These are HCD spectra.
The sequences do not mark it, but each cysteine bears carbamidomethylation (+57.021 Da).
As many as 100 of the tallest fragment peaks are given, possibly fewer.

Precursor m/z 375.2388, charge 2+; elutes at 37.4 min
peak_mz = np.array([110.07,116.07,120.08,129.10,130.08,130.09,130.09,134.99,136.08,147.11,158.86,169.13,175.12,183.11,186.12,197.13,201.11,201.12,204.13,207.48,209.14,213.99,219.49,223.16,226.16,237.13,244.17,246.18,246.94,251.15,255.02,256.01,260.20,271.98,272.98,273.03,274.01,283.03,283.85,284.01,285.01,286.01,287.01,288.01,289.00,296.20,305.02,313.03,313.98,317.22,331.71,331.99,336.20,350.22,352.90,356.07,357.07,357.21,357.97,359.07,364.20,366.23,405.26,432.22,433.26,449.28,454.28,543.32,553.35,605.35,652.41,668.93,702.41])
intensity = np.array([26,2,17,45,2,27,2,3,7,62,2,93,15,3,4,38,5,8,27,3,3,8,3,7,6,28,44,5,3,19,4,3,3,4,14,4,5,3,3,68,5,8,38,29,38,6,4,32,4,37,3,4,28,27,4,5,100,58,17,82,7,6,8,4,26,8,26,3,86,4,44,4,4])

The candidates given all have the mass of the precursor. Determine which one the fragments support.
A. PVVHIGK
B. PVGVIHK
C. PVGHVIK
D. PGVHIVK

Choice A (PVVHIGK).

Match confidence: 0.99
Labelled peaks: {"y1": 147.11, "y2": 204.13, "y3": 317.22, "y4": 454.28, "y5": 553.35, "y6": 652.41, "b2": 197.13, "b3": 296.20, "b4": 433.26, "y1-H2O": 129.10, "y1-NH3": 130.09, "y2-H2O": 186.12, "a2": 169.13, "a4": 405.26, "precursor-H2O²⁺": 366.23, "internal VVH": 336.20, "internal VHI": 350.22, "internal VVHI": 449.28, "imm. H": 110.07}